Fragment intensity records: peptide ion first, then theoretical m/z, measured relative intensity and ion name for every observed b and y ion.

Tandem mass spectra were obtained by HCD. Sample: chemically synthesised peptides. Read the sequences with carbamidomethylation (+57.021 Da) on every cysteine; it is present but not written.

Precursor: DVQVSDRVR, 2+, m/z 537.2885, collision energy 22
175.119 22 y(1)
343.161 21 b(3)
430.288 49 y(3)
442.230 14 b(4)
479.775 100 y(8)++
644.289 17 b(6)
899.458 15 b(8)

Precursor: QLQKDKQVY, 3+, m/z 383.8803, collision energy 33
182.081 100 y(1)
242.150 12 b(2)
269.155 3 y(4)++
281.150 9 y(2)
370.208 2 b(3)
371.216 25 b(6)++
390.716 2 y(6)++
409.208 22 y(3)
537.303 7 y(4)
613.330 11 b(5)
652.330 4 y(5)
741.425 8 b(6)
780.425 5 y(6)

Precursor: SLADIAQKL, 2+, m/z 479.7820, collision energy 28
132.102 3 y(1)
201.123 86 b(2)
260.197 27 y(2)
272.160 14 b(3)
286.692 2 y(5)++
344.205 1 y(6)++
379.724 2 y(7)++
387.187 16 b(4)
388.255 9 y(3)
414.235 1 b(8)++
436.266 2 y(8)++
459.293 28 y(4)
500.271 6 b(5)
571.309 2 b(6)
572.377 20 y(5)
687.404 30 y(6)
699.367 2 b(7)
758.441 100 y(7)
827.462 1 b(8)
871.525 1 y(8)

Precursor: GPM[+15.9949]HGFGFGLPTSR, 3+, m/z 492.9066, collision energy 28
155.081 1 b(2)
175.119 1 y(1)
230.629 39 y(4)++
262.151 2 y(2)
287.171 2 y(5)++
322.136 1 b(6)++
350.647 1 b(7)++
363.199 6 y(3)
424.181 3 b(8)++
452.692 7 b(9)++
460.251 100 y(4)
509.234 3 b(10)++
573.336 3 y(5)
630.357 12 y(6)
643.266 1 b(6)
661.819 1 y(12)++
700.287 3 b(7)
777.425 1 y(7)
834.447 1 y(8)
847.356 2 b(8)
904.377 18 b(9)
1017.461 5 b(10)

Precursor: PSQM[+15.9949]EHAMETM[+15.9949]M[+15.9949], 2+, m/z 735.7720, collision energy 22
166.053 66 y(1)
185.092 10 b(2)
313.089 52 y(2)
414.136 62 y(3)
543.179 22 y(4)
579.731 19 b(10)++
653.249 100 b(11)++
674.219 17 y(5)
726.288 45 b(6)
745.257 18 y(6)
797.325 38 b(7)
928.365 52 b(8)
1057.408 72 b(9)
1158.455 44 b(10)
1305.491 20 b(11)

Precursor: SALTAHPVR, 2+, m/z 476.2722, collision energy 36
159.076 38 b(2)
175.119 31 y(1)
254.653 28 y(4)++
272.160 13 b(3)
274.187 4 y(2)
290.172 8 y(5)++
340.696 18 y(6)++
371.240 100 y(3)
373.208 6 b(4)
397.238 12 y(7)++
432.756 3 y(8)++
444.245 2 b(5)
508.299 54 y(4)
579.336 62 y(5)
581.304 2 b(6)
678.357 1 b(7)
680.384 98 y(6)
777.425 1 b(8)
793.468 32 y(7)
864.505 2 y(8)

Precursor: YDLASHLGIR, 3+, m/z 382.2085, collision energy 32
175.119 34 y(1)
229.658 1 y(4)++
279.098 19 b(2)
288.203 4 y(2)
298.187 75 y(5)++
341.703 43 y(6)++
345.224 76 y(3)
377.222 45 y(7)++
392.182 2 b(3)
433.764 15 y(8)++
458.309 100 y(4)
463.219 1 b(4)
491.277 15 y(9)++
595.367 43 y(5)
682.399 61 y(6)
753.437 53 y(7)

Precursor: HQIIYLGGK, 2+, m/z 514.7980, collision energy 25
147.113 11 y(1)
204.134 13 y(2)
261.156 28 y(3)
266.125 66 b(2)
325.697 2 y(6)++
328.182 1 b(5)++
374.240 16 y(4)
379.209 17 b(3)
413.235 2 b(7)++
446.269 6 y(8)++
492.293 14 b(4)
537.303 22 y(5)
650.387 26 y(6)
655.356 14 b(5)
763.471 100 y(7)
768.440 14 b(6)
825.462 8 b(7)
882.483 9 b(8)
891.530 77 y(8)

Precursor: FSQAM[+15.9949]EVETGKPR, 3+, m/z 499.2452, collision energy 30
175.119 7 y(1)
229.148 2 y(4)++
235.108 31 b(2)
272.172 52 y(2)
279.672 20 y(5)++
344.193 10 y(6)++
363.166 7 b(3)
393.727 15 y(7)++
400.267 7 y(3)
434.203 3 b(4)
457.288 41 y(4)
458.248 15 y(8)++
531.766 49 y(9)++
558.336 69 y(5)
567.285 99 y(10)++
581.239 6 b(5)
631.314 40 y(11)++
674.830 73 y(12)++
687.378 100 y(6)
710.281 11 b(6)
786.447 38 y(7)
809.350 2 b(7)
915.489 40 y(8)
1062.525 13 y(9)
1133.562 12 y(10)

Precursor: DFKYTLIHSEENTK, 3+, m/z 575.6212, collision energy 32
147.113 31 y(1)
248.160 18 y(2)
263.103 11 b(2)
328.158 4 b(5)++
362.203 12 y(3)
391.198 5 b(3)
422.693 66 y(7)++
479.235 22 y(8)++
491.246 11 y(4)
509.771 6 b(8)++
535.777 16 y(9)++
553.287 12 b(9)++
554.261 13 b(4)
586.301 42 y(10)++
617.809 4 b(10)++
620.289 18 y(5)
655.309 13 b(5)
667.833 100 y(11)++
682.330 6 b(11)++
707.321 100 y(6)
731.880 52 y(12)++
739.352 8 b(12)++
768.393 31 b(6)
805.415 4 y(13)++
844.380 74 y(7)
881.477 14 b(7)
957.464 17 y(8)
1070.548 7 y(9)
1171.595 7 y(10)

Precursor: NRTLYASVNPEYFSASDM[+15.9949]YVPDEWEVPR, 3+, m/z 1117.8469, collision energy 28
175.119 8 y(1)
271.151 2 b(2)
272.172 35 y(2)
371.240 12 y(3)
485.283 5 b(4)
500.283 6 y(4)
514.246 5 y(8)++
558.793 2 b(10)++
623.315 3 b(11)++
648.346 5 b(5)
686.362 14 y(5)
704.846 2 b(12)++
719.383 10 b(6)
806.416 5 b(7)
815.405 17 y(6)
905.484 17 b(8)
930.432 5 y(7)
958.445 2 b(17)++
1019.527 40 b(9)
1027.484 100 y(8)
1126.553 14 y(9)
1245.622 13 b(11)
1289.616 8 y(10)
1408.686 8 b(12)
1555.754 3 b(13)
1638.710 2 y(13)

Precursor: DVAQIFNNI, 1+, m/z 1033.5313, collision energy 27
215.103 33 b(2)
246.145 9 y(2)
286.140 24 b(3)
360.188 8 y(3)
414.198 100 b(4)
507.256 15 y(4)
527.282 62 b(5)
620.340 8 y(5)
674.351 19 b(6)
748.399 3 y(6)
788.394 4 b(7)
819.436 2 y(7)
902.437 8 b(8)

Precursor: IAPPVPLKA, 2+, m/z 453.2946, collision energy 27
185.128 8 b(2)
218.150 2 y(2)
282.181 1 b(3)
312.708 2 y(6)++
361.234 100 y(7)++
396.753 1 y(8)++
428.287 6 y(4)
527.355 1 y(5)
624.408 11 y(6)
721.461 27 y(7)
792.498 2 y(8)

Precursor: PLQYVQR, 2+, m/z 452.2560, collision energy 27
175.119 7 y(1)
211.144 27 b(2)
303.178 5 y(2)
339.203 15 b(3)
347.188 1 y(5)++
402.246 10 y(3)
403.730 2 y(6)++
502.266 2 b(4)
565.309 43 y(4)
601.334 1 b(5)
693.368 100 y(5)
806.452 45 y(6)